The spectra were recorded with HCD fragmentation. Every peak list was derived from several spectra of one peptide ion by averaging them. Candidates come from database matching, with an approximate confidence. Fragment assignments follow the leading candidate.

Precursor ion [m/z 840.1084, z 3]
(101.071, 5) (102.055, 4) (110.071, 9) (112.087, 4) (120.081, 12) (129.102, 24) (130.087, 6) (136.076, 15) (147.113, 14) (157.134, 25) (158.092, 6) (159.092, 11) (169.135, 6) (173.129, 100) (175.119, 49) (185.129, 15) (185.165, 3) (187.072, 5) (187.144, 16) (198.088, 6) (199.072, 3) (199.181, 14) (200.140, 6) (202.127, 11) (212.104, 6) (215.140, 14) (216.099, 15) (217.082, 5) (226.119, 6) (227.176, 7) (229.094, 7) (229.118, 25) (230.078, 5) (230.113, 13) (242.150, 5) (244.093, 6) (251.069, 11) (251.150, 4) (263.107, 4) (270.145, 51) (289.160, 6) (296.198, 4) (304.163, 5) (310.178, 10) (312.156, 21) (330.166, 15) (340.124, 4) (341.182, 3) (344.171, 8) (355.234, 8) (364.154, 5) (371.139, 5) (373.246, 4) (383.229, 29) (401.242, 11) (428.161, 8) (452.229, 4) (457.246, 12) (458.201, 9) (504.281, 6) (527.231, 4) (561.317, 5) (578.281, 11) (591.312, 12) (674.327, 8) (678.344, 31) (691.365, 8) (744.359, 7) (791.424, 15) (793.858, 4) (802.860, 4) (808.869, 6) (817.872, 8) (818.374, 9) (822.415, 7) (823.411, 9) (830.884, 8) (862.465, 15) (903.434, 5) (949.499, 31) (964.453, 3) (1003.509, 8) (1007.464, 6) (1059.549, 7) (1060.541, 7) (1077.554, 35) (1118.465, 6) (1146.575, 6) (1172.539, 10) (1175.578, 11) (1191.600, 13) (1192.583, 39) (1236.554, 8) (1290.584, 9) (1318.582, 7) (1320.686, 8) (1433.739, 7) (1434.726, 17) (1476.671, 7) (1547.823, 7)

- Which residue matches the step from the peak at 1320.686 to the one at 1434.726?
  The gap equals 114.040 and corresponds to asparagine (N), which has a residue mass of 114.043.

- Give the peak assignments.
  y1+ (175.119), y2+ (304.163), y4+ (504.281), y5+ (591.312), y6+ (678.344), y7+ (791.424), y8+ (862.465), y9+ (949.499), y10+ (1077.554), y11+ (1192.583), y12+ (1320.686), y13+ (1434.726), y14+ (1547.823), y19++ (1059.549), b4+ (401.242), y1-NH3+ (158.092), y10-NH3+ (1060.541), b3-H2O+ (270.145), b4-H2O+ (383.229), a2+ (173.129), a4+ (373.246), int. AL-CO (157.134), int. AL (185.129), int. IT-CO (187.144), int. QS-H2O (198.088), int. LI-CO (199.181), int. TQ-H2O (212.104), int. IT (215.140), int. QS (216.099), int. LI (227.176), int. NN (229.094), int. TQ (230.113), int. N[Deamidated]Q (244.093), int. SIE-H2O (312.156), int. SIE (330.166), int. ITQN (457.246), int. TQNN (458.201), Q immonium (101.071), E immonium (102.055), R-NH3 immonium (112.087)

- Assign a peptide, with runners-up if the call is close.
  SLSLITQNNINKN[Deamidated]QSALSSSIER
Conf.: good
Competing matches: SLSLITQNNIN[Deamidated]KNQSALSSSIER (speculative)
The peaks do not settle the modification site.